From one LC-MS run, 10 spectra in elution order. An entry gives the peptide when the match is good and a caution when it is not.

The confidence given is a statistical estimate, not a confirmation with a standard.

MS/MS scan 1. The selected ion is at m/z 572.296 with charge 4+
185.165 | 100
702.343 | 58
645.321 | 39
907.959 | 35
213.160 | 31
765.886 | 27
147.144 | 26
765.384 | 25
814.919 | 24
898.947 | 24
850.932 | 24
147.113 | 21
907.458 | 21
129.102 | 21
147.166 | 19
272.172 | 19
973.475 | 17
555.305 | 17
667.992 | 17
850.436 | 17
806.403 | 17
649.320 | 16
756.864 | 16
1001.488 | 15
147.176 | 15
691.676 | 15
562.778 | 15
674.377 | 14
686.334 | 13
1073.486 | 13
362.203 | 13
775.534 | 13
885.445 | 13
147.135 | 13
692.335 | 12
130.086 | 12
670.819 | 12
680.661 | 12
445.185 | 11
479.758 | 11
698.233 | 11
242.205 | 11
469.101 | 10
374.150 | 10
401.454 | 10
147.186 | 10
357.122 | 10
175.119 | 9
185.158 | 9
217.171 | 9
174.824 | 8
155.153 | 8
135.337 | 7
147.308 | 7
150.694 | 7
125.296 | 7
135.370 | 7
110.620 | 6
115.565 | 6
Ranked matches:
- KAKVIAGMNAVEENQGPGESQK selected as M+1 (uncertain)
Annotation: 129.102: y1-H2O; 130.086: y1-NH3; 147.113: y1; 362.203: y3; 645.321: y6; 702.343: y7; 1073.486: y10

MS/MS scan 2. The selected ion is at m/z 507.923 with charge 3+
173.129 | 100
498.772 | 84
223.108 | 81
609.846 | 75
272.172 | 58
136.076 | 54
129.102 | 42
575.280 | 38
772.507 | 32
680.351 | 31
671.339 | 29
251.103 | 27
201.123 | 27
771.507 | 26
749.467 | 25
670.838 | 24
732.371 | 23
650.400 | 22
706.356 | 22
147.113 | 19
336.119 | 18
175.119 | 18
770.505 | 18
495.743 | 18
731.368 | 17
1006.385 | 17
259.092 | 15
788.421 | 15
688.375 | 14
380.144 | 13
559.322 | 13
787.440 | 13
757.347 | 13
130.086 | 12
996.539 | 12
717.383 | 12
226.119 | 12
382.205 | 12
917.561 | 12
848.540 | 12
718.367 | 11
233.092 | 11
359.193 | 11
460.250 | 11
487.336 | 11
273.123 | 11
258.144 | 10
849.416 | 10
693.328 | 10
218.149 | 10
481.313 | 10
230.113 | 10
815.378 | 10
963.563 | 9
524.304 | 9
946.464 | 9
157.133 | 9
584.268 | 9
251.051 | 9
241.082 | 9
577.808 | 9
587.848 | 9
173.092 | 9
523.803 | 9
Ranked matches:
- [Carbamidomethyl]-YDIKDVGVDNAGAK (outside chance)
- YD[Carbamidomethyl]IKDVGVDNAGAK (outside chance)
Same sequence; the site is what is uncertain.
Annotation (best match): 129.102: y1-H2O; 130.086: y1-NH3; 136.076: Y immonium; 147.113: y1; 201.123: y2-NH3; 218.149: y2; 258.144: y3-NH3; 336.119: b2; 460.250: y5; 575.280: y6; 731.368: y8

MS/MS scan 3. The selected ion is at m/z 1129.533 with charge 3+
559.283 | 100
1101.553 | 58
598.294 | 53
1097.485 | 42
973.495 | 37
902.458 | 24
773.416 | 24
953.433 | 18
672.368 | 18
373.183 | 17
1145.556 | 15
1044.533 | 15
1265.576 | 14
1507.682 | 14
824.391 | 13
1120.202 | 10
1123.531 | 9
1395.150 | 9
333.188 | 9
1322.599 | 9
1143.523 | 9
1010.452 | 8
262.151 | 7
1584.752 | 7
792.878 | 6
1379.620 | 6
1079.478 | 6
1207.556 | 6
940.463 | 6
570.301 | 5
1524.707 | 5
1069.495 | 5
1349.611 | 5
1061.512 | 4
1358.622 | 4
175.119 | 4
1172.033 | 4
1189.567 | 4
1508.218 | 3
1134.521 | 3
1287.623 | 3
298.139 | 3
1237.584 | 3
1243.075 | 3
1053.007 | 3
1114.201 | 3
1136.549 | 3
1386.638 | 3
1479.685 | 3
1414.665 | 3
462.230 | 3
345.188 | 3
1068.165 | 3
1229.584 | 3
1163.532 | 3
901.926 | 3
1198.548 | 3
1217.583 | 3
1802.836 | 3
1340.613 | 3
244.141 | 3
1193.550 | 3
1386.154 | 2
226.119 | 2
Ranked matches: unknown

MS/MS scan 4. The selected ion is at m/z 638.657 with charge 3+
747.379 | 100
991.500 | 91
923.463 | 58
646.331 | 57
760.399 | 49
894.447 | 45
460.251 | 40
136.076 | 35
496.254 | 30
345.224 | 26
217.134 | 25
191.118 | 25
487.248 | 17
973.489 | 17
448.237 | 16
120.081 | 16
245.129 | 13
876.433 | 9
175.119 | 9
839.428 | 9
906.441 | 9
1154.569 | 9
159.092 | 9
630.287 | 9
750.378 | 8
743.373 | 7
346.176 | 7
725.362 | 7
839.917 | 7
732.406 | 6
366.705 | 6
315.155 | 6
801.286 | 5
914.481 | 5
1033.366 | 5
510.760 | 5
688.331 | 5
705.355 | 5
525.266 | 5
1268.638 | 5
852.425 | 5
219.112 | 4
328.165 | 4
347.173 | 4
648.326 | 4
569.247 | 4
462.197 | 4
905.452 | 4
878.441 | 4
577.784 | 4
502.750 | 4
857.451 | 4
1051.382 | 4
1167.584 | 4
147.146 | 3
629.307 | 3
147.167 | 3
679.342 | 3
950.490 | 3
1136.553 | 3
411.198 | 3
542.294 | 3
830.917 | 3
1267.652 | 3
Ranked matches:
- AFQDK[Carbamidomethyl]LYPFTWDAVR (favoured)
Annotation: 120.081: F immonium; 136.076: Y immonium; 159.092: W immonium; 175.119: y1; 191.118: a2; 217.134: PF-CO internal; 219.112: b2; 245.129: PF internal; 315.155: b5-H2O++; 328.165: PFT-H2O internal; 345.224: y3; 346.176: PFT internal; 347.173: b3; 460.251: y4; 462.197: b4; 487.248: y8-H2O++; 496.254: y8++; 510.760: b8++; 542.294: QDK[Carbamidomethyl]L internal; 577.784: y9++; 629.307: b5-H2O; 630.287: b5-NH3; 646.331: y5; 732.406: a6; 743.373: b6-NH3; 747.379: y6; 760.399: b6; 839.428: y13-H2O++; 839.917: y13-NH3++; 876.433: y7-H2O; 894.447: y7; 905.452: b7-H2O; 906.441: b7-NH3; 923.463: b7; 973.489: y8-H2O; 991.500: y8; 1136.553: y9-H2O; 1154.569: y9; 1167.584: b9; 1267.652: y10; 1268.638: b10

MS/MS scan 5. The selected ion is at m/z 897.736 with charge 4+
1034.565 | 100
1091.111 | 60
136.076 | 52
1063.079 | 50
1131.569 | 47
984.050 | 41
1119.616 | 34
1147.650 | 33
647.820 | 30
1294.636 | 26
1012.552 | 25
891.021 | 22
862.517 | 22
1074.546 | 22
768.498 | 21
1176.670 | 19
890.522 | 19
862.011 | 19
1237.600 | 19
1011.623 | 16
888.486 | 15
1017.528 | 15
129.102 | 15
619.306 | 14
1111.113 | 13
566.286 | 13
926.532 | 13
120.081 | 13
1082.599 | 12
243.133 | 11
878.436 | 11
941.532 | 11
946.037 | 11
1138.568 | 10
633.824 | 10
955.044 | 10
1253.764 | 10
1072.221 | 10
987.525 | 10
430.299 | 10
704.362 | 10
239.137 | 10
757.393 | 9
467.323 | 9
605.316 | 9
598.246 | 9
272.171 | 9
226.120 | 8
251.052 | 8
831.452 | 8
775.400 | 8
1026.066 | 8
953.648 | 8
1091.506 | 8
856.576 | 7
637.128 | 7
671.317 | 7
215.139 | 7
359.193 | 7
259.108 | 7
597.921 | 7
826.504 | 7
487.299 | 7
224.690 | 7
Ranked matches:
- ELAK[Carbamidomethyl]EFLENYLLTDEGLEAVNKDKPLGAVALK (uncertain)
- ELAKE[Carbamidomethyl]FLENYLLTDEGLEAVNKDKPLGAVALK (outside chance)
Same sequence; the site is what is uncertain.
Annotation (best match): 120.081: F immonium; 129.102: y1-H2O; 136.076: Y immonium; 215.139: a2; 243.133: b2; 430.299: y4; 566.286: b9++; 647.820: b10++; 704.362: b11++; 757.393: b6-H2O; 768.498: y8; 775.400: b6; 862.011: y17++; 862.517: y17++ isotope; 888.486: b7; 926.532: y18++; 984.050: y19++; 987.525: y27+++; 1011.623: y10; 1017.528: b8; 1026.066: y20-NH3++; 1034.565: y20++; 1082.599: y21-NH3++; 1091.111: y21++; 1131.569: b9; 1147.650: y22++; 1253.764: y12; 1294.636: b10

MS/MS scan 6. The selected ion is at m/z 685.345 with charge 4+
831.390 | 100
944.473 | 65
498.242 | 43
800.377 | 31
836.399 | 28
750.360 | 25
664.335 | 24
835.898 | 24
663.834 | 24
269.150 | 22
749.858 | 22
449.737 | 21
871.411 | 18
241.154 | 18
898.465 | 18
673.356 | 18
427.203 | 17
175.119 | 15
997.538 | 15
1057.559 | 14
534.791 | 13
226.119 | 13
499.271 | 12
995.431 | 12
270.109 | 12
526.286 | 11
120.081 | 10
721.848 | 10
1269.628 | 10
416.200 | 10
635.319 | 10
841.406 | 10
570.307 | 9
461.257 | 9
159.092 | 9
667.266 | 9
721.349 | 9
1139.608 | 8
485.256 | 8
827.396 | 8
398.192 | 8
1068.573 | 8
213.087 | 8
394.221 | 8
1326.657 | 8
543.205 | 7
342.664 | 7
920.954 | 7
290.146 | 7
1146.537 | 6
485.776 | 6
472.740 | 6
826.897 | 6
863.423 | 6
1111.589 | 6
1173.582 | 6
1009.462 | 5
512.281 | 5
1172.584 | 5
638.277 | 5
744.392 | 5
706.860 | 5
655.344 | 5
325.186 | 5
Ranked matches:
- [Delta:H(2)C(2)]-LEEKFPQVAATGDGPDIIFWAHDR (favoured)
Annotation: 120.081: F immonium; 159.092: W immonium; 175.119: y1; 213.087: PD internal; 226.119: PQ internal; 241.154: a2; 269.150: b2; 270.109: DGP internal; 290.146: y2; 325.186: PQV internal; 342.664: y5++; 398.192: b3; 416.200: y6++; 427.203: y3; 449.737: b7++; 472.740: y7++; 498.242: y4; 499.271: b8++; 526.286: b4; 534.791: b9++; 570.307: b10++; 635.319: y10++; 655.344: b5-H2O; 663.834: y11++; 664.335: y11++ isotope; 673.356: b5; 706.860: b13++; 721.349: y12++; 721.848: y12++ isotope; 749.858: y13++; 750.360: y13++ isotope; 800.377: y14++; 826.897: y15-H2O++; 827.396: y15-H2O++ isotope; 831.390: y6; 835.898: y15++; 836.399: y15++ isotope; 841.406: b16++; 871.411: y16++; 898.465: b7; 920.954: y17++; 944.473: y7; 997.538: b8; 1057.559: y8; 1068.573: b9; 1139.608: b10; 1172.584: y9; 1173.582: y9 isotope; 1269.628: y10; 1326.657: y11

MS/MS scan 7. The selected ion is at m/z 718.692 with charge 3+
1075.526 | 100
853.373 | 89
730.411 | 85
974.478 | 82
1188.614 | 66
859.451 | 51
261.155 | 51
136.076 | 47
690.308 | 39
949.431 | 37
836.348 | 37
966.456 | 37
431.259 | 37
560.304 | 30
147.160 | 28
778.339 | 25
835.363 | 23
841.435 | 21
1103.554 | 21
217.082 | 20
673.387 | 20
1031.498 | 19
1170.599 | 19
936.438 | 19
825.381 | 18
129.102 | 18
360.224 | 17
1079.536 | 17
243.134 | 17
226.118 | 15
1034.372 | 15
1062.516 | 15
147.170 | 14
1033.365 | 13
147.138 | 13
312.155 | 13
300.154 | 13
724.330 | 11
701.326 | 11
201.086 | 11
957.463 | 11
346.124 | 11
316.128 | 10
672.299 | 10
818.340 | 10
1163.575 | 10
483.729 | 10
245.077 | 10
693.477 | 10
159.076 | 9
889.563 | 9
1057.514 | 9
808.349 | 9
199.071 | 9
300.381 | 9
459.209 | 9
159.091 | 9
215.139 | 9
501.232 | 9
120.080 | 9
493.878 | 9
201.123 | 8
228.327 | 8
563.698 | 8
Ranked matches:
- E[Carbamidomethyl]FLENYLLTDEGLEAVNK (uncertain)
- [Carbamidomethyl]-EFLENYLLTDEGLEAVNK (outside chance)
- EFLE[Carbamidomethyl]NYLLTDEGLEAVNK (outside chance)
Same sequence; the site is what is uncertain.
Annotation (best match): 120.080: F immonium; 129.102: y1-H2O; 136.076: Y immonium; 159.076: a1; 199.071: TD-H2O internal; 201.086: EA internal; 215.139: LT internal; 217.082: TD internal; 243.134: LE internal; 245.077: DE internal; 261.155: y2; 300.154: EGL internal; 316.128: b2-H2O; 346.124: TDE internal; 360.224: y3; 431.259: y4; 459.209: LTDE internal; 560.304: y5; 672.299: b5-H2O; 673.387: y6; 690.308: b5; 730.411: y7; 825.381: a6; 835.363: b6-H2O; 836.348: b6-NH3; 841.435: y8-H2O; 853.373: b6; 859.451: y8; 949.431: b7-NH3; 966.456: b7; 974.478: y9; 1057.514: y10-H2O; 1062.516: b8-NH3; 1075.526: y10; 1079.536: b8; 1170.599: y11-H2O; 1188.614: y11

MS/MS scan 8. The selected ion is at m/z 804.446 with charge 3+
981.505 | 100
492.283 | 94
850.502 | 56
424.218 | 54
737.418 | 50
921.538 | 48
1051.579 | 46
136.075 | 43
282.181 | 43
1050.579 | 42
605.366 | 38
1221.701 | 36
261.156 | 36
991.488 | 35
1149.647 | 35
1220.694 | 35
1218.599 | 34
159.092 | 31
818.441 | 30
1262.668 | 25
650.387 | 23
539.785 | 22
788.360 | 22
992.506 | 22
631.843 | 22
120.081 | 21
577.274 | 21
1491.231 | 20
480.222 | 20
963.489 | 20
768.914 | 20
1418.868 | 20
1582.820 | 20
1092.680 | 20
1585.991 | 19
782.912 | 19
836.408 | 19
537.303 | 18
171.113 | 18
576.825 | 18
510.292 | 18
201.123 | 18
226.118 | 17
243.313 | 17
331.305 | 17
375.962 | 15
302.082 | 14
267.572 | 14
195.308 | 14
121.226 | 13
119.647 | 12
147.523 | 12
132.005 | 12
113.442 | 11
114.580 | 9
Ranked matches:
- YNGK[Carboxymethyl]LIAYPIAVEALSLIYNK (favoured)
Annotation: 136.075: Y immonium; 171.113: AV internal; 201.123: LS internal; 261.156: y2; 282.181: PIA internal; 424.218: y3; 510.292: PIAVE internal; 537.303: y4; 539.785: b9++; 631.843: b11++; 650.387: y5; 737.418: y6; 818.441: b7; 850.502: y7; 921.538: y8; 963.489: b8-H2O; 981.505: b8; 1050.579: y9; 1051.579: y9 isotope; 1149.647: y10; 1220.694: y11; 1221.701: y11 isotope; 1262.668: b11

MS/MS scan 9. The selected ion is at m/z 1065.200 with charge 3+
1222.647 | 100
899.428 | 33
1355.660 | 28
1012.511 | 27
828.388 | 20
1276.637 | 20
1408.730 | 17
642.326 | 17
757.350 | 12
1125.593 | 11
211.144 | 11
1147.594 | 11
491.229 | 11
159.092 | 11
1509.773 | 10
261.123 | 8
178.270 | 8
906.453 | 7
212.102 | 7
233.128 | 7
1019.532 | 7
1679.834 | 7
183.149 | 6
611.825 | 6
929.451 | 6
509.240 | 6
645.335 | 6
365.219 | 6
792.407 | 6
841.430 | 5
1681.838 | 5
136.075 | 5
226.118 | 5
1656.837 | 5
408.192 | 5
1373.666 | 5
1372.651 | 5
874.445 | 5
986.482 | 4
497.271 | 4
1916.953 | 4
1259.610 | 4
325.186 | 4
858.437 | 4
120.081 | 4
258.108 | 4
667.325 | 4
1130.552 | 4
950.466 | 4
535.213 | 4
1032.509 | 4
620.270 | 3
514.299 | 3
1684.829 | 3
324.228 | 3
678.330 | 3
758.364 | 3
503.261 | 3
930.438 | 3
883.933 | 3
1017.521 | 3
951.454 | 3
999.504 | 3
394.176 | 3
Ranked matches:
- GK[Acetyl]SALM[Oxidation]FNLQEPYFTWPLIAADGGYAFK (outside chance)
- [Acetyl]-GKSALM[Oxidation]FNLQEPYFTWPLIAADGGYAFK (outside chance)
Same sequence; the site is what is uncertain.
Annotation (best match): 120.081: F immonium; 136.075: Y immonium; 159.092: W immonium; 183.149: PL-CO internal; 211.144: PL internal; 233.128: PY-CO internal; 258.108: QE internal; 261.123: PY internal; 324.228: PLI internal; 365.219: y3; 408.192: LM[Oxidation]F internal; 503.261: FNLQ internal; 509.240: PYFT internal; 611.825: y12++; 642.326: y6; 757.350: y7; 828.388: y8; 899.428: y9; 950.466: y17-NH3++; 986.482: b16++; 1012.511: y10; 1125.593: y11; 1222.647: y12; 1259.610: b11-H2O; 1276.637: b22++; 1408.730: y13; 1509.773: y14; 1656.837: y15; 1916.953: y17

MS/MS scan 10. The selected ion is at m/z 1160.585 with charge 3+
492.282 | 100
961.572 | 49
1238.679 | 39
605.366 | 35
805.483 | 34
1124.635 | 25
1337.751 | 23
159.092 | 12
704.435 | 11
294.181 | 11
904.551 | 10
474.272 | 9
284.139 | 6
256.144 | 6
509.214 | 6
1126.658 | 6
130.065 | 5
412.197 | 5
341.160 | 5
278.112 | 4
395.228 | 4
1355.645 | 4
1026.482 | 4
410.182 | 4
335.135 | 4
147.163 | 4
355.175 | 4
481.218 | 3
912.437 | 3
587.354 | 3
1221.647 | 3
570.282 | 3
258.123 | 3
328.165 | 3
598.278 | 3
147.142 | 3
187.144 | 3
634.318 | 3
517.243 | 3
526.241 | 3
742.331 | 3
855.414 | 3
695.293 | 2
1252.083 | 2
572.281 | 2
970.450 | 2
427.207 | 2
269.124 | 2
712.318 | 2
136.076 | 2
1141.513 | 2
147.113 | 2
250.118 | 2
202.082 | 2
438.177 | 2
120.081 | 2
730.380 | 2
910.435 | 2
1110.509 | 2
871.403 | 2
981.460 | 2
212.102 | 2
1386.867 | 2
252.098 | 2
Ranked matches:
- GE[Dehydrated]TAMTINGPWAWSNIDTSKVNYGVTVLPTFK (outside chance)
- GET[Dehydrated]AMTINGPWAWSNIDTSKVNYGVTVLPTFK (outside chance)
Same sequence; the site is what is uncertain.
Annotation (best match): 120.081: F immonium; 136.076: Y immonium; 147.113: y1; 159.092: W immonium; 202.082: SN internal; 250.118: NY-CO internal; 252.098: b3-H2O; 256.144: PW-CO internal; 258.123: WA internal; 269.124: NGP internal; 278.112: NY internal; 284.139: PW internal; 294.181: y2; 335.135: NYG internal; 341.160: GPW internal; 355.175: PWA internal; 395.228: y3; 412.197: GPWA internal; 474.272: y4-H2O; 492.282: y4; 587.354: y5-H2O; 605.366: y5; 704.435: y6; 742.331: PWAWSN internal; 805.483: y7; 904.551: y8; 961.572: y9; 1124.635: y10; 1221.647: y11-NH3; 1238.679: y11; 1337.751: y12

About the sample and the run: Sampled organism(s): Homo sapiens. Sample conditions: material: recombinant DNMT3A1 (1-427) in complex with H3Kc36me2 nucleosomes; treatment: EDC/sulfo-NHS cross-linking; extract: gel bands above DNMT3A1 1-427, tryptic digest. Peptides were produced with trypsin as the protease. Acquisition was done on Orbitrap Fusion Lumos.